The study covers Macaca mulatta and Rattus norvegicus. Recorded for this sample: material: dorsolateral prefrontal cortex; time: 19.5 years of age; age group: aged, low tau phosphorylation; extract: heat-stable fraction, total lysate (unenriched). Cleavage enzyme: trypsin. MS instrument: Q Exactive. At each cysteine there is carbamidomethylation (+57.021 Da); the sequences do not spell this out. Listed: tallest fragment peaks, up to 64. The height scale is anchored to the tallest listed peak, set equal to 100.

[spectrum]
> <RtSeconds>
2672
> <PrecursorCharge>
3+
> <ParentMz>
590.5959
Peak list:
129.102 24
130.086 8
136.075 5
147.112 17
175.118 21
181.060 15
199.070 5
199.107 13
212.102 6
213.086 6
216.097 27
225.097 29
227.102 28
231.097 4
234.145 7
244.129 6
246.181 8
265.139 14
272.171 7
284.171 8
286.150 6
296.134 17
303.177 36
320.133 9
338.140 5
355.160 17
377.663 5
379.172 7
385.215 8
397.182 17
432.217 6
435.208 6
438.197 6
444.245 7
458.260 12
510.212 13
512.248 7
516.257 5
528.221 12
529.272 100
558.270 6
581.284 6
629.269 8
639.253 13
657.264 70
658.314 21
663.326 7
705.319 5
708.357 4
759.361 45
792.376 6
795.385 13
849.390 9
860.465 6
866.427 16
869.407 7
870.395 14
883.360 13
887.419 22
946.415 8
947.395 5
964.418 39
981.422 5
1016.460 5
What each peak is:
- 175.118: y1 +R
- 303.177: y2 +Q
- 432.217: y3 +E
- 529.272: y4 +P
- 265.139: y4^2
- 658.314: y5 +E
- 759.361: y6 +T
- 887.419: y7 +Q
- 1016.460: y8 +E
- 225.097: b2 +SH
- 296.134: b3 +A
- 397.182: b4 +T
- 528.221: b5 +M
- 657.264: b6 +E
- 377.663: b7^2 +P
- 883.360: b8 +E
- 286.150: y2-17
- 512.248: y4-17
- 869.407: y7-18
- 870.395: y7-17
- 435.208: y7-18^2
- 379.172: b4-18
- 510.212: b5-18
- 639.253: b6-18
- 320.133: b6-18^2
- 629.269: a6
- 199.107: int EP-28
- 213.086: int TE-18
- 227.102: int EP
- 231.097: int TE
- 355.160: int PEQ
ID: SHATMEPEQTEPEQR (almost certain, 99%)
Formula: C71H112N22O29S; Cleavages seen: 13 of 14; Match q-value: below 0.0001; Observed mass: 1768.766 Da